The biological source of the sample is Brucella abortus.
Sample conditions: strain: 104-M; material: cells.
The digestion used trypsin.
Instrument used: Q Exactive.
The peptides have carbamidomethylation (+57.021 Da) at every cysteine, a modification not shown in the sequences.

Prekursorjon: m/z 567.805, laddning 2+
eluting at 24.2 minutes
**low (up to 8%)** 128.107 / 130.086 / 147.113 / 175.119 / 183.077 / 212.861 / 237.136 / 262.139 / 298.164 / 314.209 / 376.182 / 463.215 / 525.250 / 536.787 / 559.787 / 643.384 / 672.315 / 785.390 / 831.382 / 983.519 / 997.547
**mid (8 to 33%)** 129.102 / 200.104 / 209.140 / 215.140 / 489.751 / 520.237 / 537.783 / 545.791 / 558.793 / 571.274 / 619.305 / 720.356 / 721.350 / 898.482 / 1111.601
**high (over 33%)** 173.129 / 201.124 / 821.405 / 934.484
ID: TVITTVGSNDK (very high)
PTMs: none
Calculated mass: 1133.5928 Da
Matched intensity: 68%
Bond coverage: 9 of 10
Protein's organism: Brucella abortus
Measured neutral mass: 1133.595 Da
Cleavage: one end was not made by the enzyme
Order not shown by the fragments: T1-V2
Identified fragments: a2 at 173.129, y9 at 934.484, b2 at 201.124, y8 at 821.405, y5 at 520.237, y7 at 720.356, y6 at 619.305, y1-H2O at 129.102, parent-H2O^2 at 558.793, int(IT) at 215.140, y1-NH3 at 130.086, y1 at 147.113, b3 at 314.209, y3 at 376.182, y2 at 262.139, y4 at 463.215